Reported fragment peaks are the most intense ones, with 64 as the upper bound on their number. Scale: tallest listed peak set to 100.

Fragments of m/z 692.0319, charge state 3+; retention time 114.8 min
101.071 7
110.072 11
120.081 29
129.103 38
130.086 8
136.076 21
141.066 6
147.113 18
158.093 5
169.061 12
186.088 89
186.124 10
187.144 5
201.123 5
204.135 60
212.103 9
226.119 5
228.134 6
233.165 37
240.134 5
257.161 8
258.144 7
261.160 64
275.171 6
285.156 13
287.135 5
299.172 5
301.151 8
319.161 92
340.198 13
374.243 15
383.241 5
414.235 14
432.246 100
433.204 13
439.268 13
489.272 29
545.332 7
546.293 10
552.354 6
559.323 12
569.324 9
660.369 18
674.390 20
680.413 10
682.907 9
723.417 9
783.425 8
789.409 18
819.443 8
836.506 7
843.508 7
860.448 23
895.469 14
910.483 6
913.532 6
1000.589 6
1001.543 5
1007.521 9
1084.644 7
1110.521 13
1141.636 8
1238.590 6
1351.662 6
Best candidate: ANVPNKVIQCFAETGQVQK, 0.99
Modifications: none
Elemental formula: C90H148N26O28S
Mass error: +3.0 ppm
Intensity explained: 41%
Bond coverage: 13 of 18
Protein: Clathrin heavy chain 1 (CLTC, Q00610)
Location: 482-500
Taxon: Homo sapiens
Peak identities: 147.113 (y1); 275.171 (y2); 374.243 (y3); 559.323 (y5); 660.369 (y6); 789.409 (y7); 860.448 (y8); 1007.521 (y9); 1110.521 (y10); 1238.590 (y11); 1351.662 (y12); 895.469 (y16++); 186.088 (b2); 285.156 (b3); 723.417 (b7); 836.506 (b8); 129.103 (y1-H2O); 130.086 (y1-NH3); 258.144 (y2-NH3); 169.061 (b2-NH3); 158.093 (a2); 257.161 (a3); 287.135 (int. TGQ); 340.198 (int. PNK); 439.268 (int. VPNK); 552.354 (int. PNKVI); 680.413 (int. PNKVIQ); 101.071 (imm Q); 120.081 (imm F)

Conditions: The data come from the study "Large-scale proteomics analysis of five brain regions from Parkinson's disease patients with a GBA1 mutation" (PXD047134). The sample material stems from Homo sapiens. The sample: material: brain tissue; clinical group: idiopathic Parkinson's disease. The protein sample was treated with trypsin for digestion. Mass spectrometer Q Exactive HF, fragmentation HCD.